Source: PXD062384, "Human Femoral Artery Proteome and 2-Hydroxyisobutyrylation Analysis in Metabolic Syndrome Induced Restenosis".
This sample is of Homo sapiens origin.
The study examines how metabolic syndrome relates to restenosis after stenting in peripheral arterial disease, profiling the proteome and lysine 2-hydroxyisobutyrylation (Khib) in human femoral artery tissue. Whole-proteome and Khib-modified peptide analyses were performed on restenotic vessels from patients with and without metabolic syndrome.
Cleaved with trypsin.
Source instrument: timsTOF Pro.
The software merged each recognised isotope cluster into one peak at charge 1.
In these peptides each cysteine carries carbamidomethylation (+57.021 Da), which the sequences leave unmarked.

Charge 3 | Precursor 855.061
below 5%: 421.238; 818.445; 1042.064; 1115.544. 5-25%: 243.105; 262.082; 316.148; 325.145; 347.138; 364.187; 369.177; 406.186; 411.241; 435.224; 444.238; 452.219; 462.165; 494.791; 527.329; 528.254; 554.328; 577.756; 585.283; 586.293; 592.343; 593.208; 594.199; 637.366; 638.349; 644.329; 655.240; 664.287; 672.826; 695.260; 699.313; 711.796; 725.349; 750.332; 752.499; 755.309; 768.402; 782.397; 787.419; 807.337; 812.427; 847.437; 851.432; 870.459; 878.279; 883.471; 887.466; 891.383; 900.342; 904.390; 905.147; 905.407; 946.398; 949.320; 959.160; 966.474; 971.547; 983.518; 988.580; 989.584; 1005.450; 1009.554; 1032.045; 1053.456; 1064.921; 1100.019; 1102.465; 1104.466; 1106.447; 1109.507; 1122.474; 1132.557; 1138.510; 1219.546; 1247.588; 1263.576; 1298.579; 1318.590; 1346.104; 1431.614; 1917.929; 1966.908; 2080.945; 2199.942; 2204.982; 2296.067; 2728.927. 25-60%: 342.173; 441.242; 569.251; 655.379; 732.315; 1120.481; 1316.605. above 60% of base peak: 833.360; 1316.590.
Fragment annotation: 406.186 [y3], 569.251 [y4], 732.315 [y5], 833.360 [y6], 904.390 [y7], 1005.450 [y8], 1120.481 [y9], 1219.546 [y10], 1316.590 [y11], 1431.614 [y12], 243.105 [b2], 342.173 [b3], 441.242 [b4], 554.328 [b5], 655.379 [b6], 887.466 [b8], 1132.557 [b10], 1247.588 [b11], 1102.465 [y9-H2O], 1298.579 [y11-H2O], 946.398 [y16-NH3++], 1053.456 [y18-NH3++], 2204.982 [y19-NH3], 325.145 [b3-NH3], 637.366 [b6-H2O], 638.349 [b6-NH3], 768.402 [b7-H2O], 1115.544 [b10-NH3], 316.148 [internal VDT], 347.138 [internal MTN], 462.165 [internal TNMD], 585.283 [internal PVDTAT]
Proposed peptides:
#1 NQVVLTMTNMDPVDTATYYCAR, 0.99
PTMs: only the fixed ones; Elemental formula: C108H171N29O37S3; Calculated mass: 2562.1553 Da; Matched intensity: 54%; Bonds covered: 16 of 21; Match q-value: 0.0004; Measured neutral mass: 2562.161 Da